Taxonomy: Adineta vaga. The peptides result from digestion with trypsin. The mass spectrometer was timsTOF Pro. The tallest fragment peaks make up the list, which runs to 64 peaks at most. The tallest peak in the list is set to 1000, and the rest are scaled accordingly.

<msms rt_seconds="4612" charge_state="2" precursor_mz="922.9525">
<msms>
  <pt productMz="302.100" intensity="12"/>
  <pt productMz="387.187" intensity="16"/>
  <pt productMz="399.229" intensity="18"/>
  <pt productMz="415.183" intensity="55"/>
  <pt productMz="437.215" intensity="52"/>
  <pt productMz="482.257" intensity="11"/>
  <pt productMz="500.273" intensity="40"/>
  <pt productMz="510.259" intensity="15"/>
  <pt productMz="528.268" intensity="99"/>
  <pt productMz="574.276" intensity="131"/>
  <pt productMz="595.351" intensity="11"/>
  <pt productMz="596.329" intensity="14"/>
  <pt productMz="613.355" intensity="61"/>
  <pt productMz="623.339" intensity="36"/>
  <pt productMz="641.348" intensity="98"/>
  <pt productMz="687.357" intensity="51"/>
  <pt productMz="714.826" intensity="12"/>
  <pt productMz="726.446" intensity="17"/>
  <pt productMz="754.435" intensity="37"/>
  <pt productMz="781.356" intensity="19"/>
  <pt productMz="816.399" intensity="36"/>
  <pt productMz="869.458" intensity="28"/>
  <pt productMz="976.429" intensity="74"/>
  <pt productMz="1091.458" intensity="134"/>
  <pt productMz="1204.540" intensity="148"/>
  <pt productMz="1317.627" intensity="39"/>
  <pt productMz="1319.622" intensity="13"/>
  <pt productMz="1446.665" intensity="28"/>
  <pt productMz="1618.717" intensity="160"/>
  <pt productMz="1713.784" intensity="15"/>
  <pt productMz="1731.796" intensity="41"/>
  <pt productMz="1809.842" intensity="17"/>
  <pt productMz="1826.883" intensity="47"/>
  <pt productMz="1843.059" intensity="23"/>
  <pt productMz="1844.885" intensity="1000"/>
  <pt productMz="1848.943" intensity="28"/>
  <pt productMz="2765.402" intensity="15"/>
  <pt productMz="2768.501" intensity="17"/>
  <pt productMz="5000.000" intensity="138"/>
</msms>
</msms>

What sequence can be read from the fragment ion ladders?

The precursor, m/z 922.9525 with charge state 2+, has neutral mass 1843.890 Da.

Here is the y series, read from the C-terminus and starting from water plus a proton (19.018):
y? 437.215: +418.197 = a gap, left open
y? 574.276: +137.061 = H
y? 687.357: +113.081 = L/I
y? 816.399: +129.042 = E
y? 976.429: +160.030 = C(+57.02)
y? 1091.458: +115.029 = D
y? 1204.540: +113.082 = L/I
y? 1317.627: +113.087 = L/I
y? 1446.665: +129.038 = E
y? 1618.717: +172.052 = a gap that could be D + G
y? 1731.796: +113.079 = L/I
From the last y ion to the whole peptide (MH+): 113.10 = L/I

b series, read from the N-terminus, beginning at a proton (1.007):
b? 399.229: +398.222 = a gap, left open
b? 528.268: +129.039 = E
b? 641.348: +113.080 = L/I
b? 754.435: +113.087 = L/I
b? 869.458: +115.023 = D

Together the steps give LL<172.052>ELLDC[Carbamidomethyl]ELH<418.197>, with each open stretch written as its mass. Mass does not tell L from I, so L stands for either.

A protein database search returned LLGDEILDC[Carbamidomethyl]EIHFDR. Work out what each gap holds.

The gap of 172.052 is GD, calculated 172.048.
The gap of 418.197 is FDR, calculated 418.196.
The peptide's calculated mass is 1843.877 Da.

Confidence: firm, 99%
Fragment annotation:
- y3, 437.215
- y4, 574.276
- y5, 687.357
- y6, 816.399
- y7, 976.429
- y8, 1091.458
- y9, 1204.540
- y10, 1317.627
- y11, 1446.665
- y12++, 781.356
- y13, 1618.717
- y14, 1731.796
- b4, 399.229
- b5, 528.268
- b6, 641.348
- b7, 754.435
- b8, 869.458
- y11-H2O++, 714.826
- y14-H2O, 1713.784
- b5-H2O, 510.259
- b6-H2O, 623.339
- a5, 500.273
- a6, 613.355
- prec, 1844.885
- int. GDE, 302.100
- int. LGDE, 415.183